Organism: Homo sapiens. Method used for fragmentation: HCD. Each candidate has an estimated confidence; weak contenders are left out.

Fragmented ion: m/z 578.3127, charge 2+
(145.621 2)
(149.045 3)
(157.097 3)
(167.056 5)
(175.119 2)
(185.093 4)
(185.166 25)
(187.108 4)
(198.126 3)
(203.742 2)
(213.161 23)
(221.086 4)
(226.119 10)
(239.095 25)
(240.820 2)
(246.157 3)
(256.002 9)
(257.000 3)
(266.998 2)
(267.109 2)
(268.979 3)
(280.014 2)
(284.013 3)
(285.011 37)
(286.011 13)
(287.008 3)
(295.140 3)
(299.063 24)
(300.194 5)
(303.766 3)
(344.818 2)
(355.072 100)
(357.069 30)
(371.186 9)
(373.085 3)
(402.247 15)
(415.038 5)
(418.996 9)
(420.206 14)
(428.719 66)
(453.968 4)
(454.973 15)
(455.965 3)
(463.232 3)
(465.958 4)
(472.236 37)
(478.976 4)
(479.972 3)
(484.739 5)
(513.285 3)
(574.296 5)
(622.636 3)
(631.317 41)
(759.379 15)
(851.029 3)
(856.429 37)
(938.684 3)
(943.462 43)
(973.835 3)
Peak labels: {"175.119": "y1 +R", "246.157": "y2 +A", "402.247": "y4 +GV", "574.296": "y6 +GD", "631.317": "y7 +G", "759.379": "y8 +Q", "856.429": "y9 +P", "428.719": "y9++", "943.462": "y10 +S", "472.236": "y10++", "213.161": "b2 +LV", "300.194": "b3 +S", "371.186": "y8-H2O++", "420.206": "y9-NH3++", "463.232": "y10-H2O++", "185.166": "a2", "157.097": "GV internal", "185.093": "SP internal", "187.108": "VS internal", "198.126": "PQ-CO internal", "226.119": "PQ internal"}
Suggested sequence: LVSPQGGDGVAR (99%)
Modified residues: none; Chemical formula: C48H82N16O17; Theoretical neutral mass: 1154.6044 Da; Matched intensity: 51%; Bonds covered: 8 of 11; Order not fixed by the main ion series: L1-V2, G7-D8, G9-V10